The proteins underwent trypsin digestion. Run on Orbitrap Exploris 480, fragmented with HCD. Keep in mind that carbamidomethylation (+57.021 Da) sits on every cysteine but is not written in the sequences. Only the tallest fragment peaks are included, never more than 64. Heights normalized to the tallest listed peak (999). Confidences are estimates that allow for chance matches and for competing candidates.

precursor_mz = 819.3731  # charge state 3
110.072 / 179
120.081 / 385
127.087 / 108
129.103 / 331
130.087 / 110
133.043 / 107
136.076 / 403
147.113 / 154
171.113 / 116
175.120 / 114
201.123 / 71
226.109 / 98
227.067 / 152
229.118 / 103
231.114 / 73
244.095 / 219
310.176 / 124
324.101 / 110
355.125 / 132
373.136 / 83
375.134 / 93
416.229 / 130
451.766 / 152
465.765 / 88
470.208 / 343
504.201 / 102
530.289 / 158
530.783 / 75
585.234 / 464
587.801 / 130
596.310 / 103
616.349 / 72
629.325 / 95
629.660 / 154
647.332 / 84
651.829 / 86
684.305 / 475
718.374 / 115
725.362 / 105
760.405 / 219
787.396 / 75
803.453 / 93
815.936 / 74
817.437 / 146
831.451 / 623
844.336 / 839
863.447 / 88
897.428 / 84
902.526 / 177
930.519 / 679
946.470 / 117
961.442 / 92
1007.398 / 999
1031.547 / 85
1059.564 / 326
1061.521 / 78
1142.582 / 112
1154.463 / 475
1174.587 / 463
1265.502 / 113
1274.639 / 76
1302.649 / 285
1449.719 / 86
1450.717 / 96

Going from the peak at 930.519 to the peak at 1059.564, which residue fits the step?
Gap of 129.045 observed, consistent with residue mass 129.043 for glutamate (E).

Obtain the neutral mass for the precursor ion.
Evaluating 3 × (m/z − 1.00728) gives 2455.097 Da.

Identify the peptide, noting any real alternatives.
LGGQRFTAVEDQFYCVDCYK, near certain

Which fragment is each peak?
- y1, 147.113
- y2, 310.176
- y3, 470.208
- y4, 585.234
- y5, 684.305
- y6, 844.336
- y7, 1007.398
- y7^2, 504.201
- y8, 1154.463
- b2, 171.113
- b8, 831.451
- b8^2, 416.229
- b9, 930.519
- b9^2, 465.765
- b10, 1059.564
- b10^2, 530.289
- b11, 1174.587
- b11^2, 587.801
- b12, 1302.649
- b12^2, 651.829
- b13, 1449.719
- b13^2, 725.362
- y1-H2O, 129.103
- y1-NH3, 130.087
- y9-NH3, 1265.502
- a8, 803.453
- a9, 902.526
- int. VE-CO, 201.123
- int. VE, 229.118
- int. DQ, 244.095
- int. YC, 324.101
- int. EDQ-H2O, 355.125
- int. EDQ, 373.136
- int. CVD, 375.134
- immonium F, 120.081
- immonium C(cam), 133.043
- immonium Y, 136.076
- b13 isotope, 1450.717

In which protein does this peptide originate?
Four and a half LIM domains protein 1 (FHL1, H9GEW6, Anolis carolinensis), residues 212 to 231; it is shared, with other genes numbering 1.

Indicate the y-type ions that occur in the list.
y1, y2, y3, y4, y5, y6, y7 and y8.

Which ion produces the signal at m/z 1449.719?
You are looking at b13 at m/z 1449.719, which corresponds to the first 13 residues (LGGQRFTAVEDQF), charge 1+.